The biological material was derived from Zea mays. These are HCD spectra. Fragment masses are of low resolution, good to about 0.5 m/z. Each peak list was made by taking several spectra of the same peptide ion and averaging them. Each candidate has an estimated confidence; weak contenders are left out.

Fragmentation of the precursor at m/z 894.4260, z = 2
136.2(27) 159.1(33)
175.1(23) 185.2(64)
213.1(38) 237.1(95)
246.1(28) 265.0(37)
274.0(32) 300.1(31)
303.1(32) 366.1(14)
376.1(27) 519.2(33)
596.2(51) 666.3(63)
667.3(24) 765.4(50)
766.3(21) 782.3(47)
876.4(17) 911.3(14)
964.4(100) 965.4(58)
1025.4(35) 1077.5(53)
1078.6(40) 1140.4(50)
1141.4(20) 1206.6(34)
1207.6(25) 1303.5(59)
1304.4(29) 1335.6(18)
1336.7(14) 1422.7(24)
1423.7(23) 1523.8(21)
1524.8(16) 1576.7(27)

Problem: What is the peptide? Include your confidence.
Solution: {"TYTSEELAQVFSEAGR": "99%"}

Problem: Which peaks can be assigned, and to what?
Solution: y1 (175.1); y3 (303.1); y5 (519.2); y6 (666.3); y7 (765.4); y9 (964.4); y10 (1077.5); y11 (1206.6); y12 (1335.6); y13 (1422.7); y14 (1523.8); b2 (265.0); b3 (366.1); y8-NH3 (876.4); a2 (237.1); Imm-Y (136.2); y6 iso1 (667.3); y7 iso1 (766.3); y9 iso1 (965.4); y10 iso1 (1078.6); y11 iso1 (1207.6); y12 iso1 (1336.7); y13 iso1 (1423.7); y14 iso1 (1524.8)